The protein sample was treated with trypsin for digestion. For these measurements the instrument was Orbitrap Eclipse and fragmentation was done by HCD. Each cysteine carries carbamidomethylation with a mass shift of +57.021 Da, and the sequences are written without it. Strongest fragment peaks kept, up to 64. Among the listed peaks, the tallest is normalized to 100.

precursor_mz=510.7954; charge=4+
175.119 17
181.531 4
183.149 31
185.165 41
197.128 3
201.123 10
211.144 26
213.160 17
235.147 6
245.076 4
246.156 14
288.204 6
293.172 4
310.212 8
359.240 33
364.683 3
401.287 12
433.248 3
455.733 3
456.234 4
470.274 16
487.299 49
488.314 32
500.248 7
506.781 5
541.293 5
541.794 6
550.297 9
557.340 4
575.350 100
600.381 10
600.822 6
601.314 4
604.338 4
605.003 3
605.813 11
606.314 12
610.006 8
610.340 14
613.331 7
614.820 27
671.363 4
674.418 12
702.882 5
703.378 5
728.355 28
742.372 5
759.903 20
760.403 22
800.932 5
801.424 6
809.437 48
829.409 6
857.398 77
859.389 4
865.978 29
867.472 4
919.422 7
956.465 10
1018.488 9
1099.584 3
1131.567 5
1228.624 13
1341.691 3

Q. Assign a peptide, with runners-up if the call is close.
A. LVPLVNGVREFSEIQLAR, 99%

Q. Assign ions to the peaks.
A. y1 175.119, a2 185.165, b2 213.160, y2 246.156, b3 310.212, y3 359.240, y4-NH3 470.274, y4 487.299, y5 600.381, b11-NH3^2 604.338, y16^3 610.006, y16^3 M+1 610.340, y12^2 702.882, y12^2 M+1 703.378, y13^2 759.903, y13^2 M+1 760.403, y14-NH3^2 800.932, y14^2 809.437, y15^2 865.978

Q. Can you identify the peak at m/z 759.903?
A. That's y13^2 at m/z 759.903, in other words the last 13 residues (NGVREFSEIQLAR), charge 2+.

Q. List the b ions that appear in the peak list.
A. b2 and b3.

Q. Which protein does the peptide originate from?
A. Monofunctional C1-tetrahydrofolate synthase, mitochondrial (MTHFD1L, Q6UB35), residues 522 to 539.

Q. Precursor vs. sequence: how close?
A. The m/z should be 510.7955 in theory, so the error is -0.1 ppm.